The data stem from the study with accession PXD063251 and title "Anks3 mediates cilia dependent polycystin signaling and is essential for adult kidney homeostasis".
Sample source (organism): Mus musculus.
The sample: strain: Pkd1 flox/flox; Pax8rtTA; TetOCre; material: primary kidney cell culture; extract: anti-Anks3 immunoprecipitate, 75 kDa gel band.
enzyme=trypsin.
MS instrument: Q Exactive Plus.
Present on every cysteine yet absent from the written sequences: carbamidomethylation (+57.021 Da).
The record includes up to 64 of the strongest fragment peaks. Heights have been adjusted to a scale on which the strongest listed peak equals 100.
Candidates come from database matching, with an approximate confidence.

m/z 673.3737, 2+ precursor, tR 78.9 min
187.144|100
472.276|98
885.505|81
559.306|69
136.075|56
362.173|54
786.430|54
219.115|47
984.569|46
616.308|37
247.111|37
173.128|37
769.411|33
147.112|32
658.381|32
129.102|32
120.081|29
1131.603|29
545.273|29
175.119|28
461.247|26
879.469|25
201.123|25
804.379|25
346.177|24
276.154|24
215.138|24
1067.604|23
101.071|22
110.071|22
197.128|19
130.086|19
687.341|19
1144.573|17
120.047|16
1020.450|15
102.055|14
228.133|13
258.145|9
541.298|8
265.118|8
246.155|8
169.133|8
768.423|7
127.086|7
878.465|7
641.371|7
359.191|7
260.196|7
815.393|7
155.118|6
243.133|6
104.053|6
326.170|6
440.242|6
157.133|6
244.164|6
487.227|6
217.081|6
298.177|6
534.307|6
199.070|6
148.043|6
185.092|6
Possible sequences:
1. TLM[Oxidation]VVQVSPVEK, 99%
Chemical formula: C59H104N14O19S; Calculated mass: 1344.7323 Da; Share of listed intensity explained: 65%; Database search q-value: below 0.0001
Annotation: y1 = 147.112 | y2 = 276.154 | y4 = 472.276 | y5 = 559.306 | y6 = 658.381 | y7 = 786.430 | y8 = 885.505 | y9 = 984.569 | y10 = 1131.603 | b2 = 215.138 | b3 = 362.173 | y1-H2O = 129.102 | y1-NH3 = 130.086 | y2-H2O = 258.145 | y5-H2O = 541.298 | y7-H2O = 768.423 | y7-NH3 = 769.411 | y10-CH4SO = 1067.604 | b2-H2O = 197.128 | b3-CH4SO = 298.177 | a2 = 187.144 | parent-CH4SO^2 = 641.371 | internal-SP = 185.092 | internal-M[Oxidation]V-CO = 219.115 | internal-VQ = 228.133 | internal-M[Oxidation]V = 247.111 | internal-PVE = 326.170 | internal-M[Oxidation]VV = 346.177 | immonium Q = 101.071 | immonium E = 102.055 | immonium M = 104.053